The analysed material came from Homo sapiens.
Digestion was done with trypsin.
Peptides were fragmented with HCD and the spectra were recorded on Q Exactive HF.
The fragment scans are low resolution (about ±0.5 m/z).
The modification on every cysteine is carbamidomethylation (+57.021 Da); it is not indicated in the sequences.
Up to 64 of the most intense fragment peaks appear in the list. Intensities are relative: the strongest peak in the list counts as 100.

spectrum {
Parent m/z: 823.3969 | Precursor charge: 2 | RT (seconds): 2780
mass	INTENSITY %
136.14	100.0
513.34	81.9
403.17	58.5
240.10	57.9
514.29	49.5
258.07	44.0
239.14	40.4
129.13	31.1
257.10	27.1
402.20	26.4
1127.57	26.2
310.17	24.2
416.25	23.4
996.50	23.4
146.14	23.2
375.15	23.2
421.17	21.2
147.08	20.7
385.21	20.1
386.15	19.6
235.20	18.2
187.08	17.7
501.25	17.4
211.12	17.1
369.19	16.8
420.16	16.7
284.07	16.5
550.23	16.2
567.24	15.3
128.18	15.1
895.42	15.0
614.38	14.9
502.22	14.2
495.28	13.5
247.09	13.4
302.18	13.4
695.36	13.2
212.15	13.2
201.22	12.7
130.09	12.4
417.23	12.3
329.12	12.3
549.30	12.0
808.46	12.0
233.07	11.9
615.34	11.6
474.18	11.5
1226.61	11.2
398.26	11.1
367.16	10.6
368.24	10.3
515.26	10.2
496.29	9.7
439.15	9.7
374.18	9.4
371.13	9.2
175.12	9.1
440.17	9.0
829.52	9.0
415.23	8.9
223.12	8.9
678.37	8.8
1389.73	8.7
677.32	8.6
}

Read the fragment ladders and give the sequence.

Precursor: m/z 823.3969; charge: 2+; neutral mass: 1644.779 Da.

y series, read from the C-terminus, beginning at water plus a proton (19.018):
y1 147.08: +128.06 = K/Q
y2 310.17: +163.09 = Y
y3 439.15: +128.98 = E
y4 567.24: +128.09 = K/Q
y5 695.36: +128.12 = K/Q
y6 808.46: +113.10 = L/I
y7 895.42: +86.96 = S
y8 996.50: +101.08 = T
y9 1127.57: +131.07 = M
y10 1226.61: +99.04 = V
y11 1389.73: +163.12 = Y
From the last y ion to the intact peptide (MH+): 256.06 = perhaps K/Q + K/Q

b ladder, read from the N-terminal end, beginning with a proton (1.007):
b2 257.10: +256.09 = perhaps K/Q + K/Q
b3 420.16: +163.06 = Y

Together the steps give [256.09 Da]YVMTSL(K/Q)(K/Q)EY(K/Q), with each open stretch written as its mass. L stands for leucine or isoleucine, which have the same mass.

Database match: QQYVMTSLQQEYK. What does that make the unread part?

The gap of 256.09 is QQ, calculated 256.117.
Total: 1644.782 Da calculated, 1644.779 Da from the precursor.

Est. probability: 99%
Fragment ions:
* 129.13 = y1-H2O
* 136.14 = imm. Y
* 147.08 = y1
* 239.14 = b2-H2O
* 240.10 = b2-NH3
* 257.10 = b2
* 310.17 = y2
* 402.20 = b3-H2O
* 403.17 = b3-NH3
* 420.16 = b3
* 421.17 = y3-H2O
* 439.15 = y3
* 501.25 = b4-H2O
* 549.30 = y4-H2O
* 550.23 = y4-NH3
* 567.24 = y4
* 677.32 = y5-H2O
* 695.36 = y5
* 808.46 = y6
* 895.42 = y7
* 996.50 = y8
* 1127.57 = y9
* 1226.61 = y10
* 1389.73 = y11